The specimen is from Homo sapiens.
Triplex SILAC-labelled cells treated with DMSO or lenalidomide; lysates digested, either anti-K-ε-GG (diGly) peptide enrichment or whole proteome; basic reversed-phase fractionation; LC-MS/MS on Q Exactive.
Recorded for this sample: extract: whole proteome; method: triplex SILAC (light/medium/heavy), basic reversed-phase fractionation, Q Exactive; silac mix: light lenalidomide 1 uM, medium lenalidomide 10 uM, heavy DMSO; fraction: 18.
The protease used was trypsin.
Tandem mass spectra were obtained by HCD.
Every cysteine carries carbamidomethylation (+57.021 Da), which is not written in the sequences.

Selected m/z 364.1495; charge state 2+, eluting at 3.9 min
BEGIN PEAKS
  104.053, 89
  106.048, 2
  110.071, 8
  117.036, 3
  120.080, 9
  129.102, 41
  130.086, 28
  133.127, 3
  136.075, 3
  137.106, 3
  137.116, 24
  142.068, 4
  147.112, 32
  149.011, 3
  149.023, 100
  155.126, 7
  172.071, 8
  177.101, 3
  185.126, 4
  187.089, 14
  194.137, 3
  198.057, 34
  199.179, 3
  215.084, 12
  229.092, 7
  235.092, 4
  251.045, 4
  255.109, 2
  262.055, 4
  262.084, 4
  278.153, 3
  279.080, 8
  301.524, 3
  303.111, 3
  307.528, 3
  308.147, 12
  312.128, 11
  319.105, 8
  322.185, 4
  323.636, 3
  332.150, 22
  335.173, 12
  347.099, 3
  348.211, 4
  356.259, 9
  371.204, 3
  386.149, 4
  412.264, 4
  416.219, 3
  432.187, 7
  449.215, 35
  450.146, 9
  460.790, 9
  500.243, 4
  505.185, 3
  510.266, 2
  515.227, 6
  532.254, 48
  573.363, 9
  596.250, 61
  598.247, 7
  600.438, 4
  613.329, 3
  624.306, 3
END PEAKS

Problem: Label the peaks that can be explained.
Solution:
- y1 +K, 147.112
- y2 +M, 278.153
- y3 +G, 335.173
- y4 +N, 449.215
- y5 +M(ox), 596.250
- b2 +MM(ox), 279.080
- b4 +NG, 450.146
- y1-H2O, 129.102
- y1-NH3, 130.086
- y4-NH3, 432.187
- y5-CH4SO, 532.254
- b2-CH4SO, 215.084
- b4-CH4SO, 386.149
- p-CH4SO^2, 332.150
- int. NGM, 303.111
- int. M(ox)NG, 319.105
- M immonium, 104.053

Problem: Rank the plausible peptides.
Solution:
- MM(ox)NGMK - 95%

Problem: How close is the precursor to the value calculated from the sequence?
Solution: Taking 364.1504 as the calculated m/z, the error equals -2.5 ppm.

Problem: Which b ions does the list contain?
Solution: b2 and b4.

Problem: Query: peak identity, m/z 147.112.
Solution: Peak at m/z 147.112, assigned y1: the last residue (K), charge 1+.

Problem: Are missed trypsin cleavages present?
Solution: Count: 0.